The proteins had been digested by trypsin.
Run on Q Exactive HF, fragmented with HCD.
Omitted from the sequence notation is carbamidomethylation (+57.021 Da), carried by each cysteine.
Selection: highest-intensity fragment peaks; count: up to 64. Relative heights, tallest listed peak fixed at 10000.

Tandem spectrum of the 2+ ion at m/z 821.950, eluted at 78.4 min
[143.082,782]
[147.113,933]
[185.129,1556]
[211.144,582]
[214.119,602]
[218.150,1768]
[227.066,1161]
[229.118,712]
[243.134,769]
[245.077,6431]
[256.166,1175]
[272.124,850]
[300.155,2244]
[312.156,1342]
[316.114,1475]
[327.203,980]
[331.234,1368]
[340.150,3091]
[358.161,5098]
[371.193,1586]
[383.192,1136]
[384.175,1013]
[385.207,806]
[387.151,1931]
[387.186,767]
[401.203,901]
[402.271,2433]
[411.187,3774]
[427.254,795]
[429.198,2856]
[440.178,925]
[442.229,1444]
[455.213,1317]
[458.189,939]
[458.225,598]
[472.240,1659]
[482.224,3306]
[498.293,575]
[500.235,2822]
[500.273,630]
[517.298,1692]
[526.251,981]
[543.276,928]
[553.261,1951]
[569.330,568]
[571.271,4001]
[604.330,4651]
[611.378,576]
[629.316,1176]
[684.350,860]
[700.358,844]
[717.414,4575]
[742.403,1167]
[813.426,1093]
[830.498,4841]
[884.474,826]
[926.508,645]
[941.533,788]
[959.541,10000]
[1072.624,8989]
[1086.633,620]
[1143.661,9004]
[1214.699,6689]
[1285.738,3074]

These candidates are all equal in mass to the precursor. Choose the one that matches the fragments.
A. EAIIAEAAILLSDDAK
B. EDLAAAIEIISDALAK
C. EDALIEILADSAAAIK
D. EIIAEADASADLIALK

Option B. Matches among the b and y ions: 4 for A, 19 for B, 7 for C and 5 for D.

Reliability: 0.99
Fragment assignments:
y1	147.113
y2	218.150
y3	331.234
y4	402.271
y5	517.298
y6	604.330
y7	717.414
y8	830.498
y9	959.541
y10	1072.624
y11	1143.661
y12	1214.699
y13	1285.738
b2	245.077
b3	358.161
b4	429.198
b5	500.235
b6	571.271
b7	684.350
y5-NH3	500.273
y9-H2O	941.533
b2-H2O	227.066
b3-H2O	340.150
b4-H2O	411.187
b5-H2O	482.224
b6-H2O	553.261
a4	401.203
a5	472.240
a6	543.276
internal AA	143.082
internal LA	185.129
internal AAA	214.119
internal DL	229.118
internal IE	243.134
internal LAA	256.166
internal DLA	300.155
internal LAAA	327.203
internal DLAA	371.193
internal AAIE	385.207
internal ISDA	387.186
internal AIEI	427.254